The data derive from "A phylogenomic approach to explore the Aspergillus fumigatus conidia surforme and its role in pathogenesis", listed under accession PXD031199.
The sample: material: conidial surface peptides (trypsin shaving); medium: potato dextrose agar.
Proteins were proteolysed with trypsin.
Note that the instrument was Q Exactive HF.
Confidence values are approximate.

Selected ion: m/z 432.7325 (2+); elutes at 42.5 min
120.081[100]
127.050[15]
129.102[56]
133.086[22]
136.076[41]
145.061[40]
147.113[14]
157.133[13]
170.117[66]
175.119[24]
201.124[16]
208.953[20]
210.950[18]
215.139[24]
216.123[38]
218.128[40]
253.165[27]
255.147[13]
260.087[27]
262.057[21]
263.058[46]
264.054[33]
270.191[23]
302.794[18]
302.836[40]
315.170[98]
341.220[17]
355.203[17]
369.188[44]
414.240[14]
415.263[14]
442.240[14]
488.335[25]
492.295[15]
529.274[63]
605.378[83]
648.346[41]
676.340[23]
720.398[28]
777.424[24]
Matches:
1. SGDIRFVA	99%
Elemental formula: C38H61N11O12; Calculated mass: 863.4501 Da; Share of listed intensity explained: 36%; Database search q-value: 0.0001; Specificity: one end was not made by the enzyme; Residues whose order the peaks leave open: V7-A8
Fragment assignments:
* 120.081 = Imm-F
* 127.050 = b2-H2O
* 145.061 = b2
* 260.087 = b3
* 442.240 = internal-GDIR
* 492.295 = y4
* 529.274 = b5
* 605.378 = y5
* 648.346 = a6
* 676.340 = b6
* 720.398 = y6
* 777.424 = y7